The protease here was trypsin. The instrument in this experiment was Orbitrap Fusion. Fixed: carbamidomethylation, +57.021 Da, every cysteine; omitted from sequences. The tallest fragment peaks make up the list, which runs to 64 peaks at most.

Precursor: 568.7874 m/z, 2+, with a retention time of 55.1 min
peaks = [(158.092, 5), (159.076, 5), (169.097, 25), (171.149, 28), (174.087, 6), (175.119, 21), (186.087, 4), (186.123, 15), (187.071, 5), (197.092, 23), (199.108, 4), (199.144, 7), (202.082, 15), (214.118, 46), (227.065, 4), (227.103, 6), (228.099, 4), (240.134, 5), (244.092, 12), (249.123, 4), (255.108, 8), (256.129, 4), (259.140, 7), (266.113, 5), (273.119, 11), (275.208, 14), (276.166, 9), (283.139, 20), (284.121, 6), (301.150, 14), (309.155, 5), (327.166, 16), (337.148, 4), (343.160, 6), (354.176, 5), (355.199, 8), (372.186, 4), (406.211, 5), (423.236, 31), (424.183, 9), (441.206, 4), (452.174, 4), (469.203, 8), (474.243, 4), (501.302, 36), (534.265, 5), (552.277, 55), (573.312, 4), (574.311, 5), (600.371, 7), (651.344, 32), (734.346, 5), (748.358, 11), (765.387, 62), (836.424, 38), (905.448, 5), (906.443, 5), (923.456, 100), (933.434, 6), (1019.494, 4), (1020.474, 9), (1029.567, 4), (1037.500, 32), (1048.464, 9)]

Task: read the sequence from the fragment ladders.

The precursor at m/z 568.7874 with charge 2+ has a neutral mass of 1135.560 Da.

y fragments, read from the C-terminus, starting with one water and one proton (19.018):
y1 175.119: +156.101 = R
y2 276.166: +101.047 = T
y3 423.236: +147.070 = F
y4 552.277: +129.041 = E
y5 651.344: +99.067 = V
y6 765.387: +114.043 = N
y7 836.424: +71.037 = A
y8 923.456: +87.032 = S
y9 1037.500: +114.044 = N
The last y ion falls 99.07 short of MH+, which corresponds to V

Starting from a proton (1.007), the b series reads from the N-terminus:
b2 214.118: +213.111 = possibly G + R, or N + V (order not shown)
b3 301.150: +87.032 = S
b4 372.186: +71.036 = A

So the match is VNSANVEFTR, and its mass works out to 1135.562 Da.

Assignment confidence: very high, 99%
Annotation:
y1-17 158.092
internal-SA 159.076
internal-NS-28 174.087
y1 175.119
internal-AN 186.087
a2 186.123
b2-17 197.092
internal-NS 202.082
b2 214.118
internal-FT 249.123
internal-NSA-18 255.108
y2-17 259.140
internal-NSA 273.119
y2 276.166
b3-18 283.139
b3-17 284.121
b3 301.150
internal-NVE 343.160
b4-18 354.176
b4 372.186
y3-17 406.211
y3 423.236
b5-17 469.203
y4-18 534.265
y4 552.277
y5 651.344
y6-17 748.358
y6 765.387
y7 836.424
y8-18 905.448
y8-18 isotope 906.443
y8 923.456
y9-18 1019.494
y9-17 1020.474
y9 1037.500